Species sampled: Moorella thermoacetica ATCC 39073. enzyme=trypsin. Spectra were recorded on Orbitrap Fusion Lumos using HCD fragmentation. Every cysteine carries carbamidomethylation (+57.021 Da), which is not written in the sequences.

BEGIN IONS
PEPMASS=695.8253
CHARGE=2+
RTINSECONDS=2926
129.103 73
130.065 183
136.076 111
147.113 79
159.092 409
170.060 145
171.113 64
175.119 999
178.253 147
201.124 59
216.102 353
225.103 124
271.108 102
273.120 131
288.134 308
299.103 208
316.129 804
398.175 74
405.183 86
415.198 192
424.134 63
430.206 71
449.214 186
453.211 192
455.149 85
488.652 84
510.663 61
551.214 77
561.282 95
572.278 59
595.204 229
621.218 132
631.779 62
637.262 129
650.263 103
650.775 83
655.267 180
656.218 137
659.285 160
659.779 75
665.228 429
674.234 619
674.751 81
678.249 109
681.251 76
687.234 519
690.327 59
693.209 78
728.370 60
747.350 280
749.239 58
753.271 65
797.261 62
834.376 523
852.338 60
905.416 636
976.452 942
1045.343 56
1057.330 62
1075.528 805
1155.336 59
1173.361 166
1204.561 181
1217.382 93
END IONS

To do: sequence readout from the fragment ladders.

The precursor, m/z 695.8253 with charge state 2+, has neutral mass 1389.636 Da.

Start at 19.018 (water plus a proton) and follow the y series from the C-terminus:
y? 405.183: +386.165 = a gap of unknown composition
y? 561.282: +156.099 = R
y? 690.327: +129.045 = E
y? 747.350: +57.023 = G
y? 834.376: +87.026 = S
y? 905.416: +71.040 = A
y? 976.452: +71.036 = A
y? 1075.528: +99.076 = V
y? 1204.561: +129.033 = E
MH+ - last y ion: 186.08 = W

The b series is read from the N-terminus and starts from a proton (1.007):
b2 316.129: +315.122 = maybe E + W; order not shown
b3 415.198: +99.069 = V

The steps fix WEVAASGER[386.165], where a mass stands for residues that they leave open.

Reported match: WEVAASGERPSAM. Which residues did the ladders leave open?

386.165 = PSAM (calculated 386.162)
Total: 1389.635 Da calculated, 1389.636 Da from the precursor.

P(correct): 0.99
Peak assignments: 159.09: immonium W, 171.11: int(VA), 288.13: a2, 316.13: b2, 405.18: y4, 415.20: b3, 430.21: int(SGER), 453.21: y9^2, 561.28: y5, 690.33: y6, 747.35: y7, 834.38: y8, 905.42: y9, 976.45: y10, 1075.53: y11, 1204.56: y12